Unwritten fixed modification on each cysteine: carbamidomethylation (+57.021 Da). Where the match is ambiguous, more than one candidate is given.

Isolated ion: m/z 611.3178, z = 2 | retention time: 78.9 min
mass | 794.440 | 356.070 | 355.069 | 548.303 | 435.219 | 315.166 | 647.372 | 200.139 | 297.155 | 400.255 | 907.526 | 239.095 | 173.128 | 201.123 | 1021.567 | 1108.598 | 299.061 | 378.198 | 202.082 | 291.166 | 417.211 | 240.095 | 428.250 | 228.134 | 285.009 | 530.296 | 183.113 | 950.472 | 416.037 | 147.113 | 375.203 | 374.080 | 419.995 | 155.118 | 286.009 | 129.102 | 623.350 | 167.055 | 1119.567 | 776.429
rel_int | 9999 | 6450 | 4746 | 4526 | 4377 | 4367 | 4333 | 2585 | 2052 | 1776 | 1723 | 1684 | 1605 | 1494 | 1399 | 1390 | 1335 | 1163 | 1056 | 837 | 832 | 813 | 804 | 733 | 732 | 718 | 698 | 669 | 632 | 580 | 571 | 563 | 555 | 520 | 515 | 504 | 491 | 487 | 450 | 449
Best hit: SALSAFHDFVK (toss-up)
Precursor neutral mass: 1220.621 Da
Assignments: y1-H2O+ 129.102 | y1+ 147.113 | y8+ 950.472

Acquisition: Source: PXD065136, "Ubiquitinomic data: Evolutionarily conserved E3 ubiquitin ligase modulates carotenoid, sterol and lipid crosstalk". Origin (species): Phaffia rhodozyma. Recorded for this sample: strain: CBS 6938; genotype: wild type; material: cells; time: 12 h culture; extract: K-ε-GG ubiquitin remnant peptide enrichment. Proteins were subjected to digestion with trypsin. For these measurements the instrument was Q Exactive HF-X and fragmentation was done by HCD.